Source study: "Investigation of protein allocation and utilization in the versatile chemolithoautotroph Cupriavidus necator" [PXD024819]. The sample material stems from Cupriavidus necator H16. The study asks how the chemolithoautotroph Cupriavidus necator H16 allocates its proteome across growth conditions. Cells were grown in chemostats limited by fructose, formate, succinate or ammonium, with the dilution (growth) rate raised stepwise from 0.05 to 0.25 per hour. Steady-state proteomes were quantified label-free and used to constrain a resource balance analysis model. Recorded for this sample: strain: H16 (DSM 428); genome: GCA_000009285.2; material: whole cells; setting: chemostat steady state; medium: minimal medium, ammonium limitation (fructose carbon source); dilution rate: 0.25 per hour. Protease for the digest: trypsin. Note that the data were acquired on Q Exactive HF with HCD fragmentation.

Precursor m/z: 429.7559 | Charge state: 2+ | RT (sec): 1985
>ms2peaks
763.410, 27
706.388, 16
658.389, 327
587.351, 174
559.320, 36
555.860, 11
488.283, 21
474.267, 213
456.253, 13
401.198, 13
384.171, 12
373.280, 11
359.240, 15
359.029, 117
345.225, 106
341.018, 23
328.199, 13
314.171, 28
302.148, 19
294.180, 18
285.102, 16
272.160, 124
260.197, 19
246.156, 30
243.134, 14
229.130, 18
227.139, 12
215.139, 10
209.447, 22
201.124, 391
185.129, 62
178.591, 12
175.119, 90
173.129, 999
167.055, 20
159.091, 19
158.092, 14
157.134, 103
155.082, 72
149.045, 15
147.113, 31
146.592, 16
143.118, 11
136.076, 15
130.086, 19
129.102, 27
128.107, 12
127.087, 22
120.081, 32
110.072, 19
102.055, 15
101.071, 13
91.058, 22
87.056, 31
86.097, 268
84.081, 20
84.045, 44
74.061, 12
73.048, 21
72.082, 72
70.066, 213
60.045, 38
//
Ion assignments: a1 60.045; imm. V 72.082; imm. E-H2O 84.045; imm. L/I 86.097; imm. E 102.055; LA-CO internal 157.134; y1-NH3 158.092; a2 173.129; y1 175.119; LA internal 185.129; b2 201.124; LE-CO internal 215.139; y2-NH3 229.130; LE internal 243.134; y2 246.156; b3 272.160; y5^2 294.180; ALE internal 314.171; y3-NH3 328.199; y3 345.225; y4-H2O 456.253; y4 474.267; y5 587.351; y6 658.389
Candidate: SLALEVAR
Est. probability: 99%
Modifications: none | Monoisotopic mass: 857.4971 Da | Matched intensity: 75% | Bond coverage: 6 of 7 | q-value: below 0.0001 | Precursor neutral mass: 857.497 Da | Order taken from the database: S1-L2